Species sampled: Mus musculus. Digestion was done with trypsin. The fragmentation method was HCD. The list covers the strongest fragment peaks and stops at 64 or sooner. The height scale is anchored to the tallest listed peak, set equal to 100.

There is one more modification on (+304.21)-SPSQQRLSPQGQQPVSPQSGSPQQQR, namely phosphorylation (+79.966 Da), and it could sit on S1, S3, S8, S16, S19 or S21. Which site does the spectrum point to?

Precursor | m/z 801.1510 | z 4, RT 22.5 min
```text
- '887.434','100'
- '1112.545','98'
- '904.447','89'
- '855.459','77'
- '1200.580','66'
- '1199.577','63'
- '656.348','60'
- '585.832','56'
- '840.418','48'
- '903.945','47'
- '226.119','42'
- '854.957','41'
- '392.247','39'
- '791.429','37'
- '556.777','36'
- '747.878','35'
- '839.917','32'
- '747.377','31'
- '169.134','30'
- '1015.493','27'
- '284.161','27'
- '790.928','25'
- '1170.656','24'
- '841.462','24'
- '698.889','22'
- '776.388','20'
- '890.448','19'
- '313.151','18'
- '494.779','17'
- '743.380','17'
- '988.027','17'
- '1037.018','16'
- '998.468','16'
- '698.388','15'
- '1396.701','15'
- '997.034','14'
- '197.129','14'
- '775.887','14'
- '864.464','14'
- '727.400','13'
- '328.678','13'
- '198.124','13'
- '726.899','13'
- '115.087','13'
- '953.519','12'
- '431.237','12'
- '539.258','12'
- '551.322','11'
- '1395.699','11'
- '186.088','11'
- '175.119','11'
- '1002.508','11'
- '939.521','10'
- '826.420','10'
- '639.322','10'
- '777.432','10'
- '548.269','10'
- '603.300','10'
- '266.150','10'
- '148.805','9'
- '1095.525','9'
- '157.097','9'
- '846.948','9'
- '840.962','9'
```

The residue carrying it is S8: (+304.21)-SPSQQRLS(+79.97)PQGQQPVSPQSGSPQQQR. b6(2+) at 494.779 and b7(2+) at 551.322 will fit S8 but will not fit S3. A fit to b1 at 392.247, b6(2+) at 494.779 and b7(2+) at 551.322 is obtained with S8 and not with S1. b12(2+) at 839.917, b13(2+) at 903.945 and y11 at 1199.577 will fit S8 but will not fit S16.

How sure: 0.90
Not ruled out: (+304.21)-SPS(+79.97)QQRLSPQGQQPVSPQSGSPQQQR [0.10]
Peak labels (top candidate): int. PV-CO at 169.134; y1 at 175.119; int. QG at 186.088; int. PV at 197.129; int. PQ-CO at 198.124; int. PQ at 226.119; int. PVS-H2O at 266.150; int. PVS at 284.161; int. PSQ at 313.151; y5(2+) at 328.678; b1 at 392.247; y3 at 431.237; b6(2+) at 494.779; int. PQGQQ at 539.258; y10-NH3(2+) at 548.269; b7(2+) at 551.322; y10(2+) at 556.777; b8-H3PO4(2+) at 585.832; y5-NH3 at 639.322; y5 at 656.348; b10-H3PO4(2+) at 698.388; b10-H3PO4(2+) isotope at 698.889; b11-H3PO4(2+) at 726.899; b11-H3PO4(2+) isotope at 727.400; y6 at 743.380; b10(2+) at 747.377; b10(2+) isotope at 747.878; b11(2+) at 775.887; b11(2+) isotope at 776.388; b12-H3PO4(2+) at 790.928; b12-H3PO4(2+) isotope at 791.429; b12(2+) at 839.917; b12(2+) isotope at 840.418; b13-H3PO4(2+) at 854.957; b13-H3PO4(2+) isotope at 855.459; y8 at 887.434; b13(2+) at 903.945; b13(2+) isotope at 904.447; y9-NH3 at 998.468; y9 at 1015.493; b16-NH3(2+) at 1037.018; y10-NH3 at 1095.525; y10 at 1112.545; b8-H3PO4 at 1170.656; y11 at 1199.577; y11 isotope at 1200.580; y13 at 1395.699; y13 isotope at 1396.701